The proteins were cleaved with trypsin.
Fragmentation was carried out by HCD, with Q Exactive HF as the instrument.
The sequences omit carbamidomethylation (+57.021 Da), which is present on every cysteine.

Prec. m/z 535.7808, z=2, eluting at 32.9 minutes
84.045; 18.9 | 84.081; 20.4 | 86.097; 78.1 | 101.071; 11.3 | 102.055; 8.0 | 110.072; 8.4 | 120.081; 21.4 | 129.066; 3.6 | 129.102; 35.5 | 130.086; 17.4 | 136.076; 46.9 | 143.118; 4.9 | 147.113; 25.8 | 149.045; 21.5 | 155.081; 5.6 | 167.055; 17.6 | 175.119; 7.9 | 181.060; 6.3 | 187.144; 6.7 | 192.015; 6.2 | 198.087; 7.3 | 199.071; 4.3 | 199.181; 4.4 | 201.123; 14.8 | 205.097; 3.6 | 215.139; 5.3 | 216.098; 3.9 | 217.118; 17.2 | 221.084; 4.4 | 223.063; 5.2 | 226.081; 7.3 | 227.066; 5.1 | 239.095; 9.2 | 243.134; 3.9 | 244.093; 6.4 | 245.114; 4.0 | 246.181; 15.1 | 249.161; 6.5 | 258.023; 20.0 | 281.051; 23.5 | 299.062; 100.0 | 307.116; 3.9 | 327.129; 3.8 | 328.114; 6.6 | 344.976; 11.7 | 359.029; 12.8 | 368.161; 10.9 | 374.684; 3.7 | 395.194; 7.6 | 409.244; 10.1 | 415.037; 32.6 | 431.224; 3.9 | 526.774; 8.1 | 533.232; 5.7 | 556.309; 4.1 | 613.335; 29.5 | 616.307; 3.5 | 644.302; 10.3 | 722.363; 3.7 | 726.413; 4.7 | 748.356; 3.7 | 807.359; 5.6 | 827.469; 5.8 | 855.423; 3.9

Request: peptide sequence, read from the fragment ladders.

Precursor m/z 535.7808 at 2+ works out to 1069.547 Da neutral mass.

y ladder from the C-terminus, baseline water + proton = 19.018:
y1 147.113: +128.095 = K
y2 246.181: +99.068 = V
y3 409.244: +163.063 = Y
y4 556.309: +147.065 = F
y5 613.335: +57.026 = G
y6 726.413: +113.078 = L/I
y7 827.469: +101.056 = T
Interval from the last y ion to the full peptide (MH+): 243.09 = a gap that may be D + Q, or E + N, or G + W (this step gives no order)

These steps get as far as [243.09]TLGFYVK, leaving the gaps open. L = Leu or Ile.

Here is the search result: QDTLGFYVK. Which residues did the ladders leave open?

243.09 = QD (calculated 243.086)
Whole peptide: calculated 1069.544 Da, measured 1069.547.

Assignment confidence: very high
Labelled peaks: imm Q-NH3 at 84.045, imm K-NH3 at 84.081, imm L/I at 86.097, a1 at 101.071, imm F at 120.081, y1-H2O at 129.102, y1-NH3 at 130.086, imm Y at 136.076, y1 at 147.113, a2 at 216.098, b2-H2O at 226.081, b2-NH3 at 227.066, b2 at 244.093, y2 at 246.181, b3-H2O at 327.129, b3-NH3 at 328.114, int GFY at 368.161, y3 at 409.244, parent-H2O²⁺ at 526.774, y4 at 556.309, y5 at 613.335, b6-H2O at 644.302, y6 at 726.413, b7-H2O at 807.359, y7 at 827.469